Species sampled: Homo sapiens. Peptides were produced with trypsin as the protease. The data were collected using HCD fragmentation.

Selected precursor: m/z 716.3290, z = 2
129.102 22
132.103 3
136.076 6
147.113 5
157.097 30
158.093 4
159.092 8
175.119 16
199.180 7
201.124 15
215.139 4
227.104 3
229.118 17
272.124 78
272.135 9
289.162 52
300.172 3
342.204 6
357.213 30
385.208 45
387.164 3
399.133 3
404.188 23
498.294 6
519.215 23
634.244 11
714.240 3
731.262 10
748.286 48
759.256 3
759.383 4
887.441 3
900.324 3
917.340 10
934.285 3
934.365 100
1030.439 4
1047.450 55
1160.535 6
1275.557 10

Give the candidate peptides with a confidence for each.
  [Carbamyl]-LDILWNDDDNR (99%)

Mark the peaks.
[(129.10, "a1"), (157.10, "b1"), (158.09, "y1-NH3"), (159.09, "immonium W"), (175.12, "y1"), (201.12, "internal DI-CO"), (229.12, "internal DI"), (272.12, "b2"), (272.14, "y2-NH3"), (289.16, "y2"), (300.17, "internal LW"), (342.20, "internal DIL"), (357.21, "a3"), (385.21, "b3"), (387.16, "y3-NH3"), (404.19, "y3"), (498.29, "b4"), (519.22, "y4"), (634.24, "y5"), (731.26, "y6-NH3"), (748.29, "y6"), (917.34, "y7-NH3"), (934.37, "y7"), (1047.45, "y8"), (1160.54, "y9"), (1275.56, "y10")]

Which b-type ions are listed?
b1, b2, b3 and b4.

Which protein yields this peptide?
Toll-like receptor 8 (TLR8, Q9NR97), residues 620 to 630.

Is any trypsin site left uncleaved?
No site was missed.

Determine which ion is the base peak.
m/z 934.365 is identified as y7, representing the last 7 residues (WNDDDNR), charge 1+.